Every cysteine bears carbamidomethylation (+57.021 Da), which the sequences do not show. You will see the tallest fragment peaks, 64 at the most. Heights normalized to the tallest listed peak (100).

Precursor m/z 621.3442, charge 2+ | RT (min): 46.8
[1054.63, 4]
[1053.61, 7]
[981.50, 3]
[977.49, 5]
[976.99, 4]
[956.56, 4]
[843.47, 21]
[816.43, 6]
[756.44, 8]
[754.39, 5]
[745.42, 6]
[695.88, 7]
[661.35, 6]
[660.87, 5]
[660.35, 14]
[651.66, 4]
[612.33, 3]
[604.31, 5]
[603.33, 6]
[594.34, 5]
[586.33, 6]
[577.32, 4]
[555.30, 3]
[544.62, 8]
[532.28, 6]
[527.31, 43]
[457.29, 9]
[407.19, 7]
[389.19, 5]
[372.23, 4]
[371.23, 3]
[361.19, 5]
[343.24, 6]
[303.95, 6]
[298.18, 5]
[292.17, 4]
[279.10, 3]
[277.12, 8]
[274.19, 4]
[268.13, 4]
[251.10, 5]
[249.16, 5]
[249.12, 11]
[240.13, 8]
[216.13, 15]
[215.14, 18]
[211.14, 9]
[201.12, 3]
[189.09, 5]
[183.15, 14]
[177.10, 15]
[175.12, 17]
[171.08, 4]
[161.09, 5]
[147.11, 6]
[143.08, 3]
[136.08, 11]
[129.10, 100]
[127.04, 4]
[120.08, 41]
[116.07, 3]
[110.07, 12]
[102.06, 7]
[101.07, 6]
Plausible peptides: {"STPISGLEPGRK": "99%"}
Chemical formula: C53H92N16O18
Precursor mass error: -3.0 ppm
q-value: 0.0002
Fragment ions: 147.11 [y1 +K], 457.29 [y4 +PGR], 586.33 [y5 +E], 756.44 [y7 +GL], 843.47 [y8 +S], 956.56 [y9 +I], 1053.61 [y10 +P], 527.31 [y10++], 189.09 [b2 +ST], 129.10 [y1-H2O], 171.08 [b2-H2O], 268.13 [b3-H2O], 161.09 [a2], 298.18 [internal-PIS], 371.23 [internal-ISGL], 102.06 [immonium E]

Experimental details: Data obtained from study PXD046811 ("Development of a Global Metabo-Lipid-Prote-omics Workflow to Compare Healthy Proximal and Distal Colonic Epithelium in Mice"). Origin (species): Mus musculus. The sample: genotype: wild type; health: healthy. The proteins were cleaved with trypsin. Instrument and fragmentation method: Q Exactive HF-X, HCD.